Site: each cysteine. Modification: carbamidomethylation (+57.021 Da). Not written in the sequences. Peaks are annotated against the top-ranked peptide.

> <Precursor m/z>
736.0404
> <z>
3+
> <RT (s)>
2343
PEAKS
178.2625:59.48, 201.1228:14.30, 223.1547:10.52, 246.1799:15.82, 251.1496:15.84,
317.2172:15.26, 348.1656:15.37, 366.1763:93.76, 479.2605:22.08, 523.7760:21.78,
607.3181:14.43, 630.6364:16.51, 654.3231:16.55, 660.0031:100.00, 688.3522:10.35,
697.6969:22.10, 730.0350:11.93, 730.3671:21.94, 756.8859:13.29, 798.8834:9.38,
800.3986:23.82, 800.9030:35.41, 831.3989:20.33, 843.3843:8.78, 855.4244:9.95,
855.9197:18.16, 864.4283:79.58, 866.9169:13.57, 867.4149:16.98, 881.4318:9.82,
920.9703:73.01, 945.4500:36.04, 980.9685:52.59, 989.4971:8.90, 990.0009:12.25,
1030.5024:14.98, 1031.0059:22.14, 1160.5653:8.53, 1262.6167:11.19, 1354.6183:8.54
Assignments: 246.1799 y2; 317.2172 y3; 523.7760 y9++; 1262.6167 y11; 688.3522 y12++; 756.8859 y13++; 800.3986 y14++; 864.4283 y15++; 920.9703 y16++; 989.4971 y17++; 660.0031 y17+++; 697.6969 y18+++; 366.1763 b3; 479.2605 b4; 607.3181 b5; 1160.5653 b10; 945.4500 b16++; 980.9685 b17++; 1030.5024 b18++; 855.4244 y15-H2O++; 855.9197 y15-NH3++; 348.1656 b3-H2O; 201.1228 a2; 730.0350 parent-H2O+++; 730.3671 parent-NH3+++; 223.1547 int LH-CO; 251.1496 int LH; 800.9030 y14++ isotope; 990.0009 y17++ isotope; 1031.0059 b18++ isotope
Suggested sequence: DLHIQSHISETRDEVEAVK (prob. 99%)
Calculated mass: 2205.1026 Da
Protein: Guanine deaminase (GDA, A0A8I5MZX5)
Neutral mass: 2205.099 Da

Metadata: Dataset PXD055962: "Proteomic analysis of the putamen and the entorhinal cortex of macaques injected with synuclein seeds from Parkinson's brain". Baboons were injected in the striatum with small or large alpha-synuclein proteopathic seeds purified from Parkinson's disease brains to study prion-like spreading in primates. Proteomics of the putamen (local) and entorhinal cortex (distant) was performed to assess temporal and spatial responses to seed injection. Experimental condition: organism: Papio (baboon). The proteins were cleaved with trypsin. These are HCD spectra acquired on Orbitrap Fusion Lumos.